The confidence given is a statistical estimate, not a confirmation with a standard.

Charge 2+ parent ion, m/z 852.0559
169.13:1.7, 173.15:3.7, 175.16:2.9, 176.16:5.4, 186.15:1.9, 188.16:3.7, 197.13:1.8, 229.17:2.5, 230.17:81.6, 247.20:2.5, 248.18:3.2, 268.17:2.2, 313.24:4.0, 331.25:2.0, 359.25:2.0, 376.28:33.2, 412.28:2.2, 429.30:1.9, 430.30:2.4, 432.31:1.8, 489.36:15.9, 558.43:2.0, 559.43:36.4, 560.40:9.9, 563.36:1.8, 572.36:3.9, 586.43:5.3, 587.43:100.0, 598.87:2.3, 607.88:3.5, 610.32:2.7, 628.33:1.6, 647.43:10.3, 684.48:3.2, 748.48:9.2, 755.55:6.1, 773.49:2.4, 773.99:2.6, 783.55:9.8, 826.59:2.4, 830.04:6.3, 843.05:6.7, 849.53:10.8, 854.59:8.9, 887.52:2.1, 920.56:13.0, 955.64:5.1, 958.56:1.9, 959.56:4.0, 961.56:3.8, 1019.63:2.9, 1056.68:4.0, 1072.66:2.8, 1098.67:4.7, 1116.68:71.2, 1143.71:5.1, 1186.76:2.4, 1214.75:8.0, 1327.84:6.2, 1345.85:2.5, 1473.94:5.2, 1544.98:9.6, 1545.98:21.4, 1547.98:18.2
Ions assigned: b1 at 587.43, whole tag at 230.17, y9 at 1116.68, a1 at 559.43, y1 at 376.28, y2 at 489.36, y7 at 920.56, y6 at 849.53, y4 at 647.43, y3 at 560.40, b3 at 783.55, y5 at 748.48, b4 at 854.59, b8 at 1214.75, parent-18^2 at 843.05, b9 at 1327.84, a3 at 755.55, b5 at 955.64, b7 at 1143.71, y9-18 at 1098.67, b6 at 1056.68, b7^2 at 572.36, b8^2 at 607.88, b2 at 684.48, y8 at 1019.63, a4 at 826.59, a8 at 1186.76, b8-18^2 at 598.87, internal PVA at 268.17, y1-17 at 359.25, b7-18^2 at 563.36, internal PV at 197.13, internal PV-28 at 169.13
Match: [TMT6plex]-K[TMT6plex]PVATTSALK[TMT6plex] (99%)
Modified residues: a TMT 6/10/11-plex tag on the N-terminus, a TMT 6/10/11-plex tag on K1 and a TMT 6/10/11-plex tag on K10
Calculated monoisotopic mass: 1702.0961 Da
Explained intensity: 78%
Bond coverage: 9 of 9
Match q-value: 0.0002
Source protein: Sarcomere length short, isoform B (sals, Q9VGN4)
Protein's organism: Drosophila melanogaster
Precursor neutral mass: 1702.097 Da
Order not fixed by the main ion series: none

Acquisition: This sample is of Drosophila melanogaster origin. Recorded for this sample: run type: fraction series; strain: w1118; material: thorax (skeletal muscle), male; mixed conditions: age 1 week and 8 weeks; fraction: 11. The proteins underwent trypsin digestion. The instrument in this experiment was Orbitrap Fusion; ions were fragmented by HCD.